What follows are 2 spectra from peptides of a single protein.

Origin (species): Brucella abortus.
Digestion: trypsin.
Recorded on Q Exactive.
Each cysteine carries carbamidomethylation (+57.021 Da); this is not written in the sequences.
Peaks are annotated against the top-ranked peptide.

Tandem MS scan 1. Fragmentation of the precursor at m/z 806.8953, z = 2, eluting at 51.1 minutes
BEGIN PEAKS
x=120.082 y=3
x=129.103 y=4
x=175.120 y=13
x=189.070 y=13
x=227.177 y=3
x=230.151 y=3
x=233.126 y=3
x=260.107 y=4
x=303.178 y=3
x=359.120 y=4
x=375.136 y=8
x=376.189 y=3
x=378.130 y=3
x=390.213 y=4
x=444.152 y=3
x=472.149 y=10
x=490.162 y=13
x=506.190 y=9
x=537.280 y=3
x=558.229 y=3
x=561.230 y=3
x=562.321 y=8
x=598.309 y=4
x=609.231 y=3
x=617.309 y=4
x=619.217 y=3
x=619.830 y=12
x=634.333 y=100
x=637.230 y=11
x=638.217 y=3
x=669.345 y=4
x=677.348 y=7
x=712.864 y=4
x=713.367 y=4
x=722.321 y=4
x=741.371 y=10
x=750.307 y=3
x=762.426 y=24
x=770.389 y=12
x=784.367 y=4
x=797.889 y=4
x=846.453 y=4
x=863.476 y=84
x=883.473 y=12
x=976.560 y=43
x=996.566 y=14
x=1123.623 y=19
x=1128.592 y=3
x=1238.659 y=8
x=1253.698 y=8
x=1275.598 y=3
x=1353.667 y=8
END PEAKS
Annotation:
* 120.08 = immonium F
* 175.12 = y1
* 189.07 = b2
* 230.15 = int TK
* 260.11 = b3
* 303.18 = y2
* 359.12 = int GADD
* 375.14 = b4
* 376.19 = int DFI
* 378.13 = int DDF
* 390.21 = y3
* 472.15 = b5-H2O
* 490.16 = b5
* 537.28 = y4
* 562.32 = y9++
* 609.23 = a6
* 617.31 = y5-NH3
* 619.22 = b6-H2O
* 619.83 = y10++
* 634.33 = y5
* 637.23 = b6
* 677.35 = y11++
* 712.86 = y12++
* 713.37 = y12++ iso1
* 722.32 = a7
* 741.37 = y13++
* 750.31 = b7
* 762.43 = y6
* 797.89 = p-H2O++
* 846.45 = y7-NH3
* 863.48 = y7
* 976.56 = y8
* 1123.62 = y9
* 1238.66 = y10
* 1353.67 = y11
Matches:
* MGADDFITKPFSQR (0.99)

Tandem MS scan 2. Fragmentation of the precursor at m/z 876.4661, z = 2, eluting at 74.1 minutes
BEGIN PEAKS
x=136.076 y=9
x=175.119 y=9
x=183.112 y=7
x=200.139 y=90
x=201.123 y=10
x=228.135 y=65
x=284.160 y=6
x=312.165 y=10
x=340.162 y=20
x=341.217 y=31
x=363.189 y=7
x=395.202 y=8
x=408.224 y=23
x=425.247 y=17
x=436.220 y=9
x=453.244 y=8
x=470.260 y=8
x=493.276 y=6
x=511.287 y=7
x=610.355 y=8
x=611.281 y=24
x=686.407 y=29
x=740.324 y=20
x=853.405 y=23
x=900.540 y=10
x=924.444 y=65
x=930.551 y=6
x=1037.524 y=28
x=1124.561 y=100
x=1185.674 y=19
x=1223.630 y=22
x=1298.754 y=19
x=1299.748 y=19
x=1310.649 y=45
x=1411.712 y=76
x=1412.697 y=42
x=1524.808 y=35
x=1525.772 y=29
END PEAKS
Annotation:
* 136.08 = immonium Y
* 175.12 = y1
* 183.11 = int SI-H2O
* 200.14 = a2
* 201.12 = int SI
* 228.14 = b2
* 341.22 = b3
* 395.20 = y3
* 425.25 = b4-NH3
* 511.29 = b5-H2O
* 610.36 = b6-H2O
* 611.28 = y5
* 740.32 = y6
* 853.41 = y7
* 924.44 = y8
* 1037.52 = y9
* 1124.56 = y10
* 1223.63 = y11
* 1310.65 = y12
* 1411.71 = y13
* 1524.81 = y14
Matches:
* NILTSVSIALESEGYR (0.99)

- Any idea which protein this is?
  Flagellar transcriptional regulator FtcR (bvrR, Q57AG9).

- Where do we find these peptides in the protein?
  NILTSVSIALESEGYR (18-33), MGADDFITKPFSQR (99-112).

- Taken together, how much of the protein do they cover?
  30 of 239 residues (13%).